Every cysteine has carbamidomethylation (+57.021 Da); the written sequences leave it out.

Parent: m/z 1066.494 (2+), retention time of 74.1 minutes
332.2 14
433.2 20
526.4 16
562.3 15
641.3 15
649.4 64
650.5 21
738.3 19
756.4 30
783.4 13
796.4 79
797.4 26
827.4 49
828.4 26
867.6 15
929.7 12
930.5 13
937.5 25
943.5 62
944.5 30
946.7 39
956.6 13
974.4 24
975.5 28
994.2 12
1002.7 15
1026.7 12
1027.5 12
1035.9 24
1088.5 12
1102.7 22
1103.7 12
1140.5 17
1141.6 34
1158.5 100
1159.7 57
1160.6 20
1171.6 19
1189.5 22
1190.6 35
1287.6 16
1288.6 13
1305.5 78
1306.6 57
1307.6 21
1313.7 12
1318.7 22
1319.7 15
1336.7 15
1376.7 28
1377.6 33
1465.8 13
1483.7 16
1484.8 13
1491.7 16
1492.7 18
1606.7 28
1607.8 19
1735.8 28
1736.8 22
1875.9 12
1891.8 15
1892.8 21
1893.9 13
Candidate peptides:
1. (+26.02)-TIGVEDDAFNTFFSETGAGK: 0.80
Peak assignments: 332.2 y4 | 433.2 y5 | 562.3 y6 | 649.4 y7 | 796.4 y8 | 943.5 y9 | 1158.5 y11 | 1305.5 y12 | 1376.7 y13 | 1491.7 y14 | 1606.7 y15 | 1735.8 y16 | 1891.8 y18 | 946.7 y18++ | 526.4 b5 | 641.3 b6 | 756.4 b7 | 827.4 b8 | 974.4 b9 | 1088.5 b10 | 1189.5 b11 | 1336.7 b12 | 1483.7 b13 | 1140.5 y11-H2O | 1287.6 y12-H2O | 937.5 y18-H2O++ | 738.3 b7-H2O | 956.6 b9-H2O | 1171.6 b11-H2O | 1318.7 b12-H2O | 650.5 y7 iso1 | 797.4 y8 iso1 | 828.4 b8 iso1 | 944.5 y9 iso1 | 1159.7 y11 iso1 | 1306.6 y12 iso1 | 1319.7 b12-H2O iso1 | 1484.8 b13 iso1 | 1607.8 y15 iso1 | 1736.8 y16 iso1 | 1892.8 y18 iso1

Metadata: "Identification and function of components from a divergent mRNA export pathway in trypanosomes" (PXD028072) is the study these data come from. The sample was sourced from Trypanosoma cruzi Dm28c. Experimental condition: strain: Dm28c; genotype: wild type. The digest was prepared with trypsin. The peptides were measured on LTQ Orbitrap XL ETD. MS2 resolution: low (0.5 m/z tolerance).